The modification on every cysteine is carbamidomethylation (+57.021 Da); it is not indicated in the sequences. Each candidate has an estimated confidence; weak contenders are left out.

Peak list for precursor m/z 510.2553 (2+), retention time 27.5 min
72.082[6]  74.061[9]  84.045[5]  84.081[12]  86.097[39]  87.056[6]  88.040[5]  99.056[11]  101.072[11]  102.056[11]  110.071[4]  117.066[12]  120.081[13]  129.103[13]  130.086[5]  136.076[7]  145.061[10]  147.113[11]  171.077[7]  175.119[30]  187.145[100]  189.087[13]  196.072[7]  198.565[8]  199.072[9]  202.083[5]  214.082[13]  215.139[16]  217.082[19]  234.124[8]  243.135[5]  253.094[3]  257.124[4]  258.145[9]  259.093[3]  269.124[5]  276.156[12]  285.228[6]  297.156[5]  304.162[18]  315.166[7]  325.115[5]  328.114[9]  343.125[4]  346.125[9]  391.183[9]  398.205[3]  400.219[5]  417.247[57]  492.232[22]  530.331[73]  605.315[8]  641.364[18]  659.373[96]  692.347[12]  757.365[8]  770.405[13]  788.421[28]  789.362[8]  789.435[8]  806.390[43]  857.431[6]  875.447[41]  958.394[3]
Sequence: GSSEEIIER (prob. 0.99)
Mods: none; Molecular formula: C41H70N12O18; Error: +2.9 ppm; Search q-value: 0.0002; From protein: 2-dehydro-3-deoxyphosphogluconate aldolase/4-hydroxy-2-oxoglutarate aldolase (eda, A0A0B7GWT3); Order taken from the database: G1-S2
Identified fragments: 659.373 is y5, 530.331 is y4, 417.247 is y3, 875.447 is y7, 86.097 is Imm-L/I, 175.119 is y1, 788.421 is y6, 217.082 is internal-SE, 304.162 is y2, 641.364 is y5-H2O, 770.405 is y6-H2O, 214.082 is b3-H2O, 189.087 is internal-SE-CO, 117.066 is a2, 102.056 is Imm-E, 145.061 is b2, 328.114 is internal-SEE-H2O, 199.072 is internal-SE-H2O, 346.125 is internal-SEE, 857.431 is y7-H2O, 84.045 is Imm-E-H2O, 243.135 is internal-EI, 400.219 is y3-NH3, 343.125 is b4-H2O, 259.093 is internal-EE
Apparently also in the isolation window: TLNSITDEK, 2+, precursor 510.76. Ions: 147.113 is y1, 215.139 is b2, 276.156 is y2, 391.183 is y3, 492.232 is y4, 605.315 is y5, 692.347 is y6, 806.390 is y7

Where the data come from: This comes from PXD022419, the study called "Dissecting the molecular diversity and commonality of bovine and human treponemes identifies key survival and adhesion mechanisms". Sample conditions: organism: Treponema phagedenis; material: cell pellet. Digestion enzyme: trypsin. Recorded on Q Exactive.